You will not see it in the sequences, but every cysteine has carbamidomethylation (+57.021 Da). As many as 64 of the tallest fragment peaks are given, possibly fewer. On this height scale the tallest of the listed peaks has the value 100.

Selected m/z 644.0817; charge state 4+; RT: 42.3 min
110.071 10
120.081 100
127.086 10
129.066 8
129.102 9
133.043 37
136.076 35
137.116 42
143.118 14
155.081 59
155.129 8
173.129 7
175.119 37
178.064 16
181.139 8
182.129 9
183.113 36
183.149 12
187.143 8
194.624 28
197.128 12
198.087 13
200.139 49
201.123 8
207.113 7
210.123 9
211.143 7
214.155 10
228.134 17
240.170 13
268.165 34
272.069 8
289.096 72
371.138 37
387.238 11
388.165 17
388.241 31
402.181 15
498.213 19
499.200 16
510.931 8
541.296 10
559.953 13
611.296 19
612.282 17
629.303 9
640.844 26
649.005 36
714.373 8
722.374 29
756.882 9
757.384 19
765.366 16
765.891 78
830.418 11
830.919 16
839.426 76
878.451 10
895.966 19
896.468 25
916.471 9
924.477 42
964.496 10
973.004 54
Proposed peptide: QVCQLPGLFSYAQHIASIDGRRG [confident, 98%]
Modified residues: only the fixed ones | Elemental formula: C112H177N35O33S | Share of listed intensity explained: 83% | Precursor neutral mass: 2572.298 Da | Stretches of unproven order: Q1-V2, Q4-L5, A12-Q13, H14-G20, R21-G23
What each peak is:
110.071,immonium H
120.081,immonium F
127.086,internal PG-CO
133.043,immonium C(cam)
136.076,immonium Y
155.081,internal PG
173.129,internal SI-CO
183.113,internal SI-H2O
183.149,internal LP-CO
194.624,y3++
200.139,a2
201.123,internal SI
210.123,b2-H2O
211.143,internal LP
228.134,b2
268.165,internal LPG
289.096,internal CQ
371.138,b3-NH3
388.165,b3
388.241,y3
402.181,internal CQL
498.213,b4-H2O
499.200,b4-NH3
510.931,y14+++
541.296,y10++
559.953,y15+++
611.296,b5-H2O
612.282,b5-NH3
629.303,b5
640.844,y12++
649.005,y18+++
722.374,y13++
756.882,y14-H2O++
757.384,y14-NH3++
765.366,b7-H2O
765.891,y14++
830.418,y15-H2O++
830.919,y15-NH3++
839.426,y15++
878.451,b8-H2O
895.966,y16++
896.468,b8
924.477,y17++
964.496,y18-NH3++
973.004,y18++

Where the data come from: This sample is of Homo sapiens origin. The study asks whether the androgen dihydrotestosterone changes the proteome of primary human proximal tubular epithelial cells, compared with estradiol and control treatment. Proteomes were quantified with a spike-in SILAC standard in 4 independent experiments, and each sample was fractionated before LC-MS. Sample details: material: primary proximal tubular epithelial cells; method: SILAC spike-in (heavy reference), Q Exactive. The fragmentation method was HCD.